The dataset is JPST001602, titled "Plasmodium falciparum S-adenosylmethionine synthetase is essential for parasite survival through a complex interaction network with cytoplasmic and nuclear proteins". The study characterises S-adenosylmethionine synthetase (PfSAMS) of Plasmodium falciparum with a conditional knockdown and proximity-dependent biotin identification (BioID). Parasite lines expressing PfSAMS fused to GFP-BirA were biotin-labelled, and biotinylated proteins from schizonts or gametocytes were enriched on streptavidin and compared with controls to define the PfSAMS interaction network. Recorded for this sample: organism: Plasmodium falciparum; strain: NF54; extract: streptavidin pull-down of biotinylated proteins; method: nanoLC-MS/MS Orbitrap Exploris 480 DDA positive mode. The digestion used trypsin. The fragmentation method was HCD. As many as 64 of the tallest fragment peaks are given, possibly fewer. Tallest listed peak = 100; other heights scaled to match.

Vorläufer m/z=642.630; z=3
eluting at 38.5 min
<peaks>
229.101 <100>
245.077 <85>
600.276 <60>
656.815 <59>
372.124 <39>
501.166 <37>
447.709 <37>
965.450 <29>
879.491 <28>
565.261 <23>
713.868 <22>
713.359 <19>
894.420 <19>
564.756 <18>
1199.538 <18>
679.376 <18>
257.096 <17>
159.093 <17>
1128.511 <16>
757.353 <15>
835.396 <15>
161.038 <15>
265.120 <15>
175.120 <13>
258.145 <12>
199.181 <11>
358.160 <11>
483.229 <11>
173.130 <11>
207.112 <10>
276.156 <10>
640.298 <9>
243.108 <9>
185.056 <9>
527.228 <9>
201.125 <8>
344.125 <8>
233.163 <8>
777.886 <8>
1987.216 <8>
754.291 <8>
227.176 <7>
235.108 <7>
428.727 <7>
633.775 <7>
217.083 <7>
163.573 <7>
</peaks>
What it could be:
#1 C(+39.99)IDELLAYAHDTQHEK, probability 0.75
Interpreted peaks:
- 199.181: LL-CO internal
- 207.112: y3++
- 217.083: DT internal
- 227.176: LL internal
- 229.101: a2+
- 235.108: AY internal
- 245.077: DE internal
- 257.096: b2+
- 258.145: y2-H2O+
- 276.156: y2+
- 344.125: a3+
- 358.160: IDE internal
- 372.124: b3+
- 447.709: y7++
- 483.229: y8++
- 501.166: b4+
- 564.756: y9++
- 565.261: y9++ 13C
- 600.276: y10++
- 633.775: b11-H2O++
- 656.815: y11++
- 713.359: y12++
- 757.353: y6+
- 777.886: y13++
- 835.396: y14++
- 894.420: y7+
- 965.450: y8+
- 1128.511: y9+
- 1199.538: y10+